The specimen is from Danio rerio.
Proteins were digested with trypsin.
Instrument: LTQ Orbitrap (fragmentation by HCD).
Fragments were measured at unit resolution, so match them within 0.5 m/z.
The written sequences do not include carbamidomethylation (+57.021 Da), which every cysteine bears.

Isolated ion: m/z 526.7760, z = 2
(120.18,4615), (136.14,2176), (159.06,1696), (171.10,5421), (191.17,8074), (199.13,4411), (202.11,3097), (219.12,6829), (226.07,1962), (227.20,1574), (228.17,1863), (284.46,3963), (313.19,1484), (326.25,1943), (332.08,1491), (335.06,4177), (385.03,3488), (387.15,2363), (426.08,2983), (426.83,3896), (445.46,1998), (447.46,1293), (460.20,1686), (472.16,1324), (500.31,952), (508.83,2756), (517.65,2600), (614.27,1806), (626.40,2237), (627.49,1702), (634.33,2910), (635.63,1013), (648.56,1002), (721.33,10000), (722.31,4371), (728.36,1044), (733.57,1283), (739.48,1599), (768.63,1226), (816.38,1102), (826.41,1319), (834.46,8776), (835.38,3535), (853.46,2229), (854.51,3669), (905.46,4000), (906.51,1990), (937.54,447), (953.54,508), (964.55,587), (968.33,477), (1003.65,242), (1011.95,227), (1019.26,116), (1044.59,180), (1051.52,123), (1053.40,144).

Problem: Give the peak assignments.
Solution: y(3) (335.06), y(6) (634.33), y(7) (721.33), y(8) (834.46), y(9) (905.46), b(2) (219.12), b(3) (332.08), y(8)-H2O (816.38), a(2) (191.17), prec-H2O++ (517.65), y(7) iso1 (722.31), y(8) iso1 (835.38)

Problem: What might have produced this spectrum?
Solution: FALSGLEMGK, probability 0.99

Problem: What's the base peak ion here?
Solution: It is y(7) at m/z 721.33: the last 7 residues (SGLEMGK), charge 1+.

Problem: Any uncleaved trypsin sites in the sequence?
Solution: Count: 0.